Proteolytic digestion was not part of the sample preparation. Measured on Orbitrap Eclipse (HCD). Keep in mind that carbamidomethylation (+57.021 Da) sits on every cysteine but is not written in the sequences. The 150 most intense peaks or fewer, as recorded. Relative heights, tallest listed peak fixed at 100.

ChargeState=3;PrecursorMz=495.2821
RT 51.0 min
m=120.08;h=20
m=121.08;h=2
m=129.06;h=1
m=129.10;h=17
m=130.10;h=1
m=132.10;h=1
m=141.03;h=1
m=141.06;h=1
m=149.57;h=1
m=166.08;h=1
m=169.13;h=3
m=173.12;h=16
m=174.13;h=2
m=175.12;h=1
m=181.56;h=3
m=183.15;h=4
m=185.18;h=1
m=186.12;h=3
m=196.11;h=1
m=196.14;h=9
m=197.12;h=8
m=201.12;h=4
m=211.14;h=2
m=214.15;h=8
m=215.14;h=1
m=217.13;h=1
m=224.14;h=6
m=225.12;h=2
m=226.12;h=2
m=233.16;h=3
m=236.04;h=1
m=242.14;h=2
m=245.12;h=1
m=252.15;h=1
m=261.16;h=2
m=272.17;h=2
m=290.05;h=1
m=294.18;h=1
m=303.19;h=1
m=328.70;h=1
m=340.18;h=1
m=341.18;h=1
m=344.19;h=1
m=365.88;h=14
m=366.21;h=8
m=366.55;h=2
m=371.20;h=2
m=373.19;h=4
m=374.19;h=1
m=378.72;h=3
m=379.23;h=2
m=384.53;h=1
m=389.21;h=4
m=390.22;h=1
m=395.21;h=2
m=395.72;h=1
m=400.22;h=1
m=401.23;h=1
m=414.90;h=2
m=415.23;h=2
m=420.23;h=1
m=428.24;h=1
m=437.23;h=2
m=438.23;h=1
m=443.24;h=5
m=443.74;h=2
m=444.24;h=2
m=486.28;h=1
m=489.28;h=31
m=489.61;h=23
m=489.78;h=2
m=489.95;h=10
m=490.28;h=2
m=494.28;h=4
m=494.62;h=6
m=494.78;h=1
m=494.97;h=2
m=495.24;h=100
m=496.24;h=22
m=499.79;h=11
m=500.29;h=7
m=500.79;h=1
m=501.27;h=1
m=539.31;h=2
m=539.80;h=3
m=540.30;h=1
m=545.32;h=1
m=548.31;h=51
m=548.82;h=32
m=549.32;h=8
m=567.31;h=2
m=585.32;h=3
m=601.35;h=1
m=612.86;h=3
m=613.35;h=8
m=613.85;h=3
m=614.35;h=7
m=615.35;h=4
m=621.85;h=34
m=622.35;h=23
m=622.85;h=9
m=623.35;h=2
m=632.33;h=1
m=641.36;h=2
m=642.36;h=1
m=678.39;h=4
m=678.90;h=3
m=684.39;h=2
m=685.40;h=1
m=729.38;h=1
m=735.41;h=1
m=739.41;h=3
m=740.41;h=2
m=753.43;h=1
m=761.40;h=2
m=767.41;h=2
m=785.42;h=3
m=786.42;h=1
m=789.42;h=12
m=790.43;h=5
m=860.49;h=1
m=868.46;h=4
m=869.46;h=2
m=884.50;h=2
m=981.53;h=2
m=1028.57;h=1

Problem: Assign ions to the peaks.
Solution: 175.12 -> y1, 272.17 -> y2, 400.22 -> y3, 378.72 -> y6++, 443.24 -> y7++, 499.79 -> y8++, 548.31 -> y9++, 365.88 -> y9+++, 621.85 -> y10++, 414.90 -> y10+++, 678.39 -> y11++, 242.14 -> b2, 389.21 -> b3, 539.31 -> y4-NH3, 739.41 -> y6-NH3, 868.46 -> y7-NH3, 981.53 -> y8-NH3, 539.80 -> y9-NH3++, 224.14 -> b2-H2O, 225.12 -> b2-NH3, 371.20 -> b3-H2O, 214.15 -> a2, 489.28 -> p-H2O+++, 211.14 -> int. PL, 226.12 -> int. QP, 261.16 -> int. LF, 340.18 -> int. PLE, 540.30 -> int. PLESI, 120.08 -> immonium F, 121.08 -> immonium F isotope, 366.21 -> y9+++ isotope, 366.55 -> y9+++ 2nd isotope, 379.23 -> y6++ isotope, 390.22 -> b3 isotope, 415.23 -> y10+++ isotope, 489.61 -> p-H2O+++ isotope, 489.95 -> p-H2O+++ 2nd isotope, 490.28 -> p-H2O+++ 3rd isotope, 500.29 -> y8++ isotope, 500.79 -> y8++ 2nd isotope, 548.82 -> y9++ isotope, 549.32 -> y9++ 2nd isotope, 622.35 -> y10++ isotope, 622.85 -> y10++ 2nd isotope, 623.35 -> y10++ 3rd isotope, 740.41 -> y6-NH3 isotope, 869.46 -> y7-NH3 isotope

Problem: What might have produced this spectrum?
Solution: QLFPLESIRQPR
Confidence: confident